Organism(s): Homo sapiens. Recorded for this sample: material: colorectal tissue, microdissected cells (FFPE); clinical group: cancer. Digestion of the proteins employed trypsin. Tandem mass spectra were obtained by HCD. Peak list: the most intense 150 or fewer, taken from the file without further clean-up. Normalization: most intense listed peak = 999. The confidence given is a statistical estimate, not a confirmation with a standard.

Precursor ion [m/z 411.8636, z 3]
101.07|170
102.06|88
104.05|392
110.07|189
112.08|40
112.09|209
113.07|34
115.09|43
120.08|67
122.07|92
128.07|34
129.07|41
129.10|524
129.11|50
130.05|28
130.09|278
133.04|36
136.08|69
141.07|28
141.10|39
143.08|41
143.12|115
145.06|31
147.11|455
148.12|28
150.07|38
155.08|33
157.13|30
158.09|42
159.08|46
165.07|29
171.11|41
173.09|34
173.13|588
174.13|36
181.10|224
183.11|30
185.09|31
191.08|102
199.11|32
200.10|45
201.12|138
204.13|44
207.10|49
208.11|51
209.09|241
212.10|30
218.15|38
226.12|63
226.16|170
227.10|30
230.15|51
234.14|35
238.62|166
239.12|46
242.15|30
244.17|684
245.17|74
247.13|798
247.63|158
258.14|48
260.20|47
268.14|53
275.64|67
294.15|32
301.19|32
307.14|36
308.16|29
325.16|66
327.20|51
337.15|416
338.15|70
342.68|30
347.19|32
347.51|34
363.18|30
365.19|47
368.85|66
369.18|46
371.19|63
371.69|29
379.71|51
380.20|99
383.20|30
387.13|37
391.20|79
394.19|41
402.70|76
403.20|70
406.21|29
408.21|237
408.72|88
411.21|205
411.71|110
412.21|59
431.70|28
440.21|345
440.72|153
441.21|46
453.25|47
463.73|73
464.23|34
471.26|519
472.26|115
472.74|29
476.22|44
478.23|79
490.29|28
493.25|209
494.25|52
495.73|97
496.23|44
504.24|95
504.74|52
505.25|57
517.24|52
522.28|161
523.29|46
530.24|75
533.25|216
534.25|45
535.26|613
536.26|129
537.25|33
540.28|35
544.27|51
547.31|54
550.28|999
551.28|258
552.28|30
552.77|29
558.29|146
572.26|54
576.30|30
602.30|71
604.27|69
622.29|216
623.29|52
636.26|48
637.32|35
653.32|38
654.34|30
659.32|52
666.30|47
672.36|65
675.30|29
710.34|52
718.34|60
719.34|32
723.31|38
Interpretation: EPQRGMGSM[+15.9949]PK
Estimated confidence: very high
Close rivals: -
Modified residues: oxidation on M9
Intensity explained: 60%
Cleavages seen: 10 of 10
Protein: Coronin-1B (CORO1B, Q9BR76)
Protein's organism: Homo sapiens
Measured neutral mass: 1232.569 Da
Order taken from the database: none
Assignments:
- imm Q, 101.07
- a1, 102.06
- imm M, 104.05
- imm R-NH3, 112.09
- y1-H2O, 129.10
- imm R, 129.11
- y1-NH3, 130.09
- GS internal, 145.06
- y1, 147.11
- y1+i, 148.12
- a2, 199.11
- b2-H2O, 209.09
- PQ internal, 226.12
- y2-H2O, 226.16
- b2, 227.10
- y2, 244.17
- y2+i, 245.17
- b4-H2O^2, 247.13
- b4-H2O^2+i, 247.63
- b5-H2O^2, 275.64
- y3-CH4SO, 327.20
- b3-H2O, 337.15
- b3-H2O+i, 338.15
- y10^3, 368.85
- y10^3+i, 369.18
- y3, 391.20
- y8-CH4SO^2, 408.21
- y8-CH4SO^2+i, 408.72
- y8-NH3^2, 431.70
- y8^2, 440.21
- y8^2+i, 440.72
- y5-CH4SO, 471.26
- y5-CH4SO+i, 472.26
- y4, 478.23
- b4-H2O, 493.25
- y9-NH3^2, 495.73
- y9-NH3^2+i, 496.23
- y9^2, 504.24
- y9^2+i, 504.74
- y5-H2O, 517.24
- y5, 535.26
- y5+i, 536.26
- b5-H2O, 550.28
- b5-H2O+i, 551.28
- b5-H2O+2i, 552.28
- y10^2, 552.77
- y6-CH4SO, 602.30
- y7-CH4SO, 659.32
- y6, 666.30
- y7, 723.31